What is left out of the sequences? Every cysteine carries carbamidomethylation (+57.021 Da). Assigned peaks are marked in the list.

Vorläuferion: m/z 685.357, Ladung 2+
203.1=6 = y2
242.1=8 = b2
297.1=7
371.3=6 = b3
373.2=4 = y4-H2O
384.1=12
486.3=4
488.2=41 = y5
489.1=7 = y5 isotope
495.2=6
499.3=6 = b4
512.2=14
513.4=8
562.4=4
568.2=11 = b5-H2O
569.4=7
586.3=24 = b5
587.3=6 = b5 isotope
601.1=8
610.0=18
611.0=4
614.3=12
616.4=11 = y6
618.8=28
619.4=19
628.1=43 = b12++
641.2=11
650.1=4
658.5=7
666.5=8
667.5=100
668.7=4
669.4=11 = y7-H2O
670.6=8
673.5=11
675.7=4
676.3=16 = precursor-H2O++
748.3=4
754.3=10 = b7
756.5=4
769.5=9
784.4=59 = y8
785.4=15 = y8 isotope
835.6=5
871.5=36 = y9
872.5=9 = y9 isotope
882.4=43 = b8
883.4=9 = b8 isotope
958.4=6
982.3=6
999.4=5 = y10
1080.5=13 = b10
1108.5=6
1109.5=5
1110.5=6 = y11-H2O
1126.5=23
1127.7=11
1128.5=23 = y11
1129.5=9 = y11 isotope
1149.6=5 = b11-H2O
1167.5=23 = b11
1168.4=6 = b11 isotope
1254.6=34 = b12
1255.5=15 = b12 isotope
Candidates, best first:
* IQEQSPAKPTSSP (confidence 0.99)
Mods: none
Calculated monoisotopic mass: 1368.6885 Da
Bond coverage: 9 of 12
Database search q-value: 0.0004
Protein match: Mitochondrial import inner membrane translocase subunit tim16 (pam16, Q9C1W5)
Protein positions: 116-128
Taxon: Schizosaccharomyces pombe

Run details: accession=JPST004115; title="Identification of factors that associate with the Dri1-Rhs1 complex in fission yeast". Organism of origin: Schizosaccharomyces pombe. The study identifies fission yeast proteins that co-purify with the Dri1-Rhs1 complex, linked to ribosome biogenesis. Affinity purifications of the complex are compared with mock purifications in four replicates each, analysed by LC-MS. Conditions of this sample: treatment: mock pull-down. Digest: trypsin. The peptides were measured on LTQ Orbitrap. MS2 resolution: low (0.5 m/z tolerance).